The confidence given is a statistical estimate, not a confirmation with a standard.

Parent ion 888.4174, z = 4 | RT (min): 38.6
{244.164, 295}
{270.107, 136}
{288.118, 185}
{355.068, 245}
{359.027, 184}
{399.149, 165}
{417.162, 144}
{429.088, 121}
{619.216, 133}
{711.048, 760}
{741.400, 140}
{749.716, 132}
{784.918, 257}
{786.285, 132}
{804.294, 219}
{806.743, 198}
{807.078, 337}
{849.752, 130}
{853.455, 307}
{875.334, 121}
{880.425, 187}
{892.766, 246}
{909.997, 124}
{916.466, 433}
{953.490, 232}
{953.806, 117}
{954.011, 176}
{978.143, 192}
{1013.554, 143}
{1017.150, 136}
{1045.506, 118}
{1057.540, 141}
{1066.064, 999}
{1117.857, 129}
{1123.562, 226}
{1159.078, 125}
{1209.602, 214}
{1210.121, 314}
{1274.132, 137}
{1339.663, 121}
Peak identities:
y2 +PK: 244.164
y10: 1013.554
y15^2: 741.400
y16^2 +S: 784.918
y17^2 +H: 853.455
y18^2 +L: 909.997
y19^2 +S: 953.490
y21^2 +PQ: 1066.064
y21^3: 711.048
y22^2 +D: 1123.562
y23^2 +A: 1159.078
y24^2 +T: 1209.602
y24^3: 806.743
y25^2 +E: 1274.132
y25^3: 849.752
y26^3 +E: 892.766
y27^3 +A: 916.466
y29^3 +GQ: 978.143
y31^3 +SD: 1045.506
b3 +AES: 288.118
b4 +E: 417.162
b6 +SD: 619.216
b8 +GQ: 804.294
b9 +A: 875.334
y21-NH3^2: 1057.540
b3-H2O: 270.107
b4-H2O: 399.149
b8-H2O: 786.285
y24^3+i: 807.078
Likeliest peptide: AESESDGQAEETADPQSLHSGRSPAPVQTATTAPK (90%)
Mods: none
Elemental formula: C145H232N44O60
Error: -1.4 ppm
Backbone bonds with an ion: 17 of 34
Protein match: Eukaryotic translation initiation factor 4 gamma 3 (Eif4g3, Q80XI3)
Protein's organism: Mus musculus
Measured neutral mass: 3549.640 Da
Residues whose order the peaks leave open: A1-S3, S5-D6, G7-Q8, P15-Q16, G21-A25, P26-A33, P34-K35

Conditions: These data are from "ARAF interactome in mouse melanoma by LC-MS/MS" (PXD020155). The material is from Mus musculus. The sample: strain: NRAS-mutated mouse melanoma cells; material: cultured melanoma cells; medium: HAM F-12 with 10% fetal bovine serum; extract: anti-ARAF immunoprecipitation, on-bead tryptic digest. Peptides were produced with trypsin as the protease. The spectra come from Q Exactive HF-X, and fragmentation was by HCD.